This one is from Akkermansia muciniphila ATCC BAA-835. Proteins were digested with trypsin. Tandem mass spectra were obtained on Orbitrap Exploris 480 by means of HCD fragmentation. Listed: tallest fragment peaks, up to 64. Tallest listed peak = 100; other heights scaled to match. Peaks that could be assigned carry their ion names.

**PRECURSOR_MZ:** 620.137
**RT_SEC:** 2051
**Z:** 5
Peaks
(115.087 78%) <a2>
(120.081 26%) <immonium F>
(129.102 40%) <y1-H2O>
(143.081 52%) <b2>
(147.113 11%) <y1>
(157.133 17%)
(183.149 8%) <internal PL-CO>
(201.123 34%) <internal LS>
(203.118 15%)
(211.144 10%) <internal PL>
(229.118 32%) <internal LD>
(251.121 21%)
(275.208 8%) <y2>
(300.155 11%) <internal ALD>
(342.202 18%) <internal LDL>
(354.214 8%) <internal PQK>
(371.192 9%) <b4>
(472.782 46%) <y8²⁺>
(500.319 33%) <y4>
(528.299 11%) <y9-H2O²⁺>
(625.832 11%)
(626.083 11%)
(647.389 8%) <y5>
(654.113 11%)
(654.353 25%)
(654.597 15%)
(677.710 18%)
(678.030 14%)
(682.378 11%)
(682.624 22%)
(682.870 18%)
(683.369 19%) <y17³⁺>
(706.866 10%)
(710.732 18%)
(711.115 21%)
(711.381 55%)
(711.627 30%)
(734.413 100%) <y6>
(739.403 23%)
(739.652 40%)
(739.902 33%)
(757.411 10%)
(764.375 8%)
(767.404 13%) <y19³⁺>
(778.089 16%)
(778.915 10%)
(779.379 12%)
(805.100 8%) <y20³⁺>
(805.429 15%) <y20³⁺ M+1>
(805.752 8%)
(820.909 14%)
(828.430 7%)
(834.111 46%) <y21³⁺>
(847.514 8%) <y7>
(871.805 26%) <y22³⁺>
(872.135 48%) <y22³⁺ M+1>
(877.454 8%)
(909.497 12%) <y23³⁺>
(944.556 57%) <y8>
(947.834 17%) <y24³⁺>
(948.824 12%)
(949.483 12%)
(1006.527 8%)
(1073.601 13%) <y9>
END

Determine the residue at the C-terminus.
Lysine, symbol K.

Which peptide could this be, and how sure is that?
#1 AALDLLSLHDERGMPYLKEPLSFPQKK (very high)

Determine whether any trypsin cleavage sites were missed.
3 altogether: after R12, K18 and K26.

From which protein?
Sel1 domain protein repeat-containing protein (Amuc_2163, B2UPU2), residues 344 to 370.